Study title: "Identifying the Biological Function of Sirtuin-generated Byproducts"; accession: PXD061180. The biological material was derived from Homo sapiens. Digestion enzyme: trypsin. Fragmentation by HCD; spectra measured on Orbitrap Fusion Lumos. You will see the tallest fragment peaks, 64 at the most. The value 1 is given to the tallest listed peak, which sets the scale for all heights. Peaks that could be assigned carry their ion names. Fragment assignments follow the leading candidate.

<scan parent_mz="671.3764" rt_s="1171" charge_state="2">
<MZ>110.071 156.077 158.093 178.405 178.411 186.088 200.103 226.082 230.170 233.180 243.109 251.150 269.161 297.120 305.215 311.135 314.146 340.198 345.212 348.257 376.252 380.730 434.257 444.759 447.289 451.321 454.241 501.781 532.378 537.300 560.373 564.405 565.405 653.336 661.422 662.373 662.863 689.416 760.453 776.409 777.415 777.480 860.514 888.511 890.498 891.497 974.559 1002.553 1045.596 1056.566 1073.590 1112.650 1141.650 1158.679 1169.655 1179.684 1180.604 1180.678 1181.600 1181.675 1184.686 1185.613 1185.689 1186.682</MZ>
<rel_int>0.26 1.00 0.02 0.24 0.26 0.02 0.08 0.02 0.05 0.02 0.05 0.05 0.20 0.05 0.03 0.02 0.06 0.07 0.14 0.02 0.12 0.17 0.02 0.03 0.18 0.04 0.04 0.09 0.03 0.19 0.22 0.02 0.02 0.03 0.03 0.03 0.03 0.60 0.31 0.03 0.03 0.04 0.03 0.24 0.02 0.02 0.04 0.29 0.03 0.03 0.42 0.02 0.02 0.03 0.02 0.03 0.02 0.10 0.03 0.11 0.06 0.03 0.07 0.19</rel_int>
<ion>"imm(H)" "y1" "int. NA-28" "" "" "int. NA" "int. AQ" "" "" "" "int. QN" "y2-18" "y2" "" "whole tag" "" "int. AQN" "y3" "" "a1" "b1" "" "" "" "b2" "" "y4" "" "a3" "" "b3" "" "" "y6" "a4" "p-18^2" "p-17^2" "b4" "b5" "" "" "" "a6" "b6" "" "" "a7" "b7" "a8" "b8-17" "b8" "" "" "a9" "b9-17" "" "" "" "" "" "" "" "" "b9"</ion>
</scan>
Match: (tmtpro)-AALEAQNALH
Confidence: 0.99
Next best: -
PTMs: a TMTpro tag on the N-terminus
Precursor error: +0.7 ppm
Matched intensity: 70%
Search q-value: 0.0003
Residues whose order the peaks leave open: none